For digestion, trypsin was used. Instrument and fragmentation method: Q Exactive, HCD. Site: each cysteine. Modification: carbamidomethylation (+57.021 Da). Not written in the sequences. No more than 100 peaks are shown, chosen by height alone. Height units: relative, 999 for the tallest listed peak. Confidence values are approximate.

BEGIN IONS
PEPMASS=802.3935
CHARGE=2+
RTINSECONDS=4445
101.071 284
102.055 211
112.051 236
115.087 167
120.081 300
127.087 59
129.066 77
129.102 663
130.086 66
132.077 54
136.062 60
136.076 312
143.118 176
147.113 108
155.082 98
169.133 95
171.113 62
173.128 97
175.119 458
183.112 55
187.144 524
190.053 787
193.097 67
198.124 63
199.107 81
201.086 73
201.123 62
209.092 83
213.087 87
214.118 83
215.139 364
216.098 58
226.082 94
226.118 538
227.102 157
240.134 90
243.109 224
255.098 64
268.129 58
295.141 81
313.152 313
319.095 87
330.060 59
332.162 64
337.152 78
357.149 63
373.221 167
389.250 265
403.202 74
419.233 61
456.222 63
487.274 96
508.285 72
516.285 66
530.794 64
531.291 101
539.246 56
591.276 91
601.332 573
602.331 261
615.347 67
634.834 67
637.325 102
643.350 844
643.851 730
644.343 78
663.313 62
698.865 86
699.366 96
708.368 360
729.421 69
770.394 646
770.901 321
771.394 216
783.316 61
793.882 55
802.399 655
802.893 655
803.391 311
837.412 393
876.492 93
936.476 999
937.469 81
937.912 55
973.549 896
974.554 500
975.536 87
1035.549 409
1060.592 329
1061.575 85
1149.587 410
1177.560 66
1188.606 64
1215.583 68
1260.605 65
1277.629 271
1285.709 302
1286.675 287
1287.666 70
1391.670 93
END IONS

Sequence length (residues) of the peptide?
It contains 13 residues.

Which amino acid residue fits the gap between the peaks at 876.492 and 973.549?
Measured gap 97.057 versus residue mass 97.053: a match to proline (P).

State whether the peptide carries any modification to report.
Yes. Reportable: acetylation on the N-terminus and oxidation on M1.

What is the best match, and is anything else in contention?
(ac)-M(ox)EPQSPFKPDTLR (confident, 99%)

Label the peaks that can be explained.
immonium Q: 101.071
immonium E: 102.055
immonium F: 120.081
y1: 175.119
b1: 190.053
b2-CH4SO: 255.098
int PQS-H2O: 295.141
int PQS: 313.152
b2: 319.095
int SPF: 332.162
int PFK: 373.221
y3: 389.250
y8++: 487.274
y9++: 530.794
y5: 601.332
y5 M+1: 602.331
y11-NH3++: 634.834
y11++: 643.350
y11++ M+1: 643.851
y12-H2O++: 698.865
y12-NH3++: 699.366
y6: 729.421
precursor-CH4SO++: 770.394
precursor-CH4SO++ M+1: 770.901
precursor-NH3++: 793.882
y7: 876.492
y8: 973.549
y8 M+1: 974.554
y9: 1060.592
y11: 1285.709

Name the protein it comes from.
2,4-dienoyl-CoA reductase [(3E)-enoyl-CoA-producing] (D9Q98_009595, A0A9D4YSM5), residues 1 to 13.